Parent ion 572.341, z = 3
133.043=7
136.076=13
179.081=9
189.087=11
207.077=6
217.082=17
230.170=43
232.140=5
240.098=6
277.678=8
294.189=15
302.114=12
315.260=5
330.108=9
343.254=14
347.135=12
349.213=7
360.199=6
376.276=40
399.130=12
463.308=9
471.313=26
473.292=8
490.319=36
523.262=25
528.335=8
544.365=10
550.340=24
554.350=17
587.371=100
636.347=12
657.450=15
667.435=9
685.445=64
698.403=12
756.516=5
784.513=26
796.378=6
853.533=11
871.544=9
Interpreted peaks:
376.28: y1
490.32: y2
587.37: y3
294.19: y3 2+
343.25: b1
471.31: b2
685.45: b4
784.51: b5
871.54: b6
473.29: y2-NH3
698.40: y4-NH3
554.35: b3-H2O
667.44: b4-H2O
853.53: b6-H2O
315.26: a1
544.37: a3
657.45: a4
756.52: a5
189.09: internal-SE-CO
217.08: internal-SE
230.17: intact tag
Peptide: [TMT6plex]-LQTLVSEQPNK[TMT6plex]
Confidence: 99%
Modified residues: a TMT 6/10/11-plex tag on the N-terminus and a TMT 6/10/11-plex tag on K11 | Monoisotopic mass: 1714.0031 Da | Matched intensity: 72% | Cleavages seen: 8 of 10 | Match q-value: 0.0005 | Source protein: Kinectin (KTN1, Q86UP2) | Position in protein: 717-727 | Protein's organism: Homo sapiens | Neutral mass: 1714.001 Da

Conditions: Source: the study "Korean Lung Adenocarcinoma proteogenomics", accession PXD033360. The sample comes from Homo sapiens. Sample details: material: lung tissue; clinical group: never-smoker lung adenocarcinoma without EGFR or ALK alteration; extract: tryptic peptides, high-pH reversed-phase fraction, global proteome; fraction: 12. Protease: trypsin. Instrument used: Q Exactive. Fragmentation used: HCD.